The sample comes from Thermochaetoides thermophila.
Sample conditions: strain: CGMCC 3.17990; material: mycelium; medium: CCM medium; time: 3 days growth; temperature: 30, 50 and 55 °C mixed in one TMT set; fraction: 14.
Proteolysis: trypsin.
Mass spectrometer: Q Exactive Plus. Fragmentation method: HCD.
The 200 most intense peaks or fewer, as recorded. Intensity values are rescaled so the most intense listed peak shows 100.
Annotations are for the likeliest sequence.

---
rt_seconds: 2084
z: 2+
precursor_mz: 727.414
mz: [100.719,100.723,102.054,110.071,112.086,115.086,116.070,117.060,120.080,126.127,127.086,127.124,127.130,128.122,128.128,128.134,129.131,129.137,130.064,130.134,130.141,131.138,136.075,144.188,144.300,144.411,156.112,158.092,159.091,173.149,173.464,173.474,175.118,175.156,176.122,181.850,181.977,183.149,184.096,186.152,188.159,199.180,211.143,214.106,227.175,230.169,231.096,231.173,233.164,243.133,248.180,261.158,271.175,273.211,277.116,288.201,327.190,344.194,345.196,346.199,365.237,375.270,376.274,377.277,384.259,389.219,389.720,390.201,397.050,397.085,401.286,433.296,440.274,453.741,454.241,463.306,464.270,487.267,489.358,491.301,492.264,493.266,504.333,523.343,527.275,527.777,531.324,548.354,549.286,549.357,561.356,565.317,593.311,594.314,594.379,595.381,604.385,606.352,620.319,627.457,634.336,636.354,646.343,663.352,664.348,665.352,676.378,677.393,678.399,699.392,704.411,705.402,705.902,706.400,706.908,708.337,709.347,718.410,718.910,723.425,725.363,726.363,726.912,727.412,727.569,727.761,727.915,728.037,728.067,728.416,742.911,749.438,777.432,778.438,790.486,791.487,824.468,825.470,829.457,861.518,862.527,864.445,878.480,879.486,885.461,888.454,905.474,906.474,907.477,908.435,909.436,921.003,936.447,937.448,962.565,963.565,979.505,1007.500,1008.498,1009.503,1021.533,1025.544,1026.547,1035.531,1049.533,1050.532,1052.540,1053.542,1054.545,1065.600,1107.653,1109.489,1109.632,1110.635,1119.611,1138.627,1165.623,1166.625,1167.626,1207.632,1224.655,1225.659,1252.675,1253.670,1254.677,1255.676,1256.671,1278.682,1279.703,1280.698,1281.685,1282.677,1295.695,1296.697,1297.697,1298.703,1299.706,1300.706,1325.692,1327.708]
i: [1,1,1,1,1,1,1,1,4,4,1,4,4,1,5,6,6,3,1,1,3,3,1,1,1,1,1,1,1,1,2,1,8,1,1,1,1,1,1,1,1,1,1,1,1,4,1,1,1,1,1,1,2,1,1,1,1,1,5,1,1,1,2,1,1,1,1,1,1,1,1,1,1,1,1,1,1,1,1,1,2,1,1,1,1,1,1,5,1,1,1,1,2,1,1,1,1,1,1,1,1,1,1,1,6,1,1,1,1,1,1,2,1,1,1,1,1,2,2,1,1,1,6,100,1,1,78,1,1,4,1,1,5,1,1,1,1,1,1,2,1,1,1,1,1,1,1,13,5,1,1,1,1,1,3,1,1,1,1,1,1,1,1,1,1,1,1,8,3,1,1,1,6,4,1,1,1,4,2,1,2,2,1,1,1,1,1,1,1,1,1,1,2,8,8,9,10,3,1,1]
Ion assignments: 175.118 = y1, 288.201 = y2, 401.286 = y3, 548.354 = y4, 677.393 = y5, 790.486 = y6, 861.518 = y7, 962.565 = y8, 1109.632 = y9, 345.196 = b1, 492.264 = b2, 593.311 = b3, 664.348 = b4, 777.432 = b5, 906.474 = b6, 1053.542 = b7, 1166.625 = b8, 1279.703 = b9, 158.092 = y1-NH3, 271.175 = y2-NH3, 384.259 = y3-NH3, 531.324 = y4-NH3, 646.343 = b4-H2O, 1035.531 = b7-H2O, 464.270 = a2, 565.317 = a3, 636.354 = a4, 749.438 = a5, 878.480 = a6, 1025.544 = a7, 1138.627 = a8, 718.410 = precursor-H2O++, 727.412 = precursor++, 199.180 = internal-LI-CO, 227.175 = internal-LI, 233.164 = internal-FL-CO, 243.133 = internal-IE, 261.158 = internal-FL, 277.116 = internal-EF, 390.201 = internal-IEF, 102.054 = E immonium, 112.086 = R-NH3 immonium, 120.080 = F immonium, 230.169 = tag ion, 126.127 = reporter, 127.124 = reporter, 127.130 = reporter, 128.122 = reporter, 128.128 = reporter, 128.134 = reporter, 129.131 = reporter, 129.137 = reporter, 130.134 = reporter, 130.141 = reporter, 131.138 = reporter, 176.122 = y1 13C, 231.173 = tag ion 13C, 346.199 = b1 13C, 493.266 = b2 13C, 549.357 = y4 13C, 594.314 = b3 13C, 665.352 = b4 13C, 678.399 = y5 13C, 718.910 = precursor-H2O++ 13C, 727.915 = precursor++ 13C, 728.416 = precursor++ 13C2, 778.438 = b5 13C, 791.487 = y6 13C, 862.527 = y7 13C, 879.486 = a6 13C, 907.477 = b6 13C, 963.565 = y8 13C, 1026.547 = a7 13C, 1054.545 = b7 13C, 1110.635 = y9 13C, 1167.626 = b8 13C, 1280.698 = b9 13C
Possible identities:
1. (+229.16)-DFTAIEFLIR (confidence 99%)
PTMs: a TMT 6/10/11-plex tag on the N-terminus
Calculated mass: 1452.8180 Da
Explained intensity: 77%
Bond coverage: 9 of 9
From protein: Complex 1 LYR protein domain-containing protein (CTHT_0057320, G0SCI2)
Location: 51-60
Precursor neutral mass: 1452.813 Da